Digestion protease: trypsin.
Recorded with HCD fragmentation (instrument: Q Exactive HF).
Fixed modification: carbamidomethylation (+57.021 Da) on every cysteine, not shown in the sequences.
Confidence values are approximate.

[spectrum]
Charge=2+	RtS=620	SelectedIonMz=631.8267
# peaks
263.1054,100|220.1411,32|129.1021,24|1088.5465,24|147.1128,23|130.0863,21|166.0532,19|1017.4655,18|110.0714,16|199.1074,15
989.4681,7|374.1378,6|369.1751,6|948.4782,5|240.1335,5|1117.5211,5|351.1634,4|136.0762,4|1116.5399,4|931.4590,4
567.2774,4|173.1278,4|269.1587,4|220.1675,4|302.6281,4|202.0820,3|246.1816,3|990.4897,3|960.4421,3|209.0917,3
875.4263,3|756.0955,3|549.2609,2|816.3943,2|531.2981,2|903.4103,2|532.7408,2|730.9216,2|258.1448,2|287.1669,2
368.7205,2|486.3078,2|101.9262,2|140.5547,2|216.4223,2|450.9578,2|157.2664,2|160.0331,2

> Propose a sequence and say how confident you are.
GGSIGGRGSSSGGVK
Reliability: 99%

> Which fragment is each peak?
mz,ion
129.1021,y1-H2O
130.0863,y1-NH3
147.1128,y1
202.0820,b3
240.1335,internal GSI-H2O
246.1816,y2
258.1448,internal GSI
531.2981,y12++
816.3943,b10
875.4263,a11
903.4103,b11
931.4590,y11-NH3
948.4782,y11
960.4421,b12
989.4681,a13
1017.4655,b13
1088.5465,a14
1116.5399,b14

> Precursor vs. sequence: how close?
The error is +1.1 ppm, given a calculated m/z of 631.8260.

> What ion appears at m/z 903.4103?
Peak at m/z 903.4103, assigned b11: the first 11 residues (GGSIGGRGSSS), charge 1+.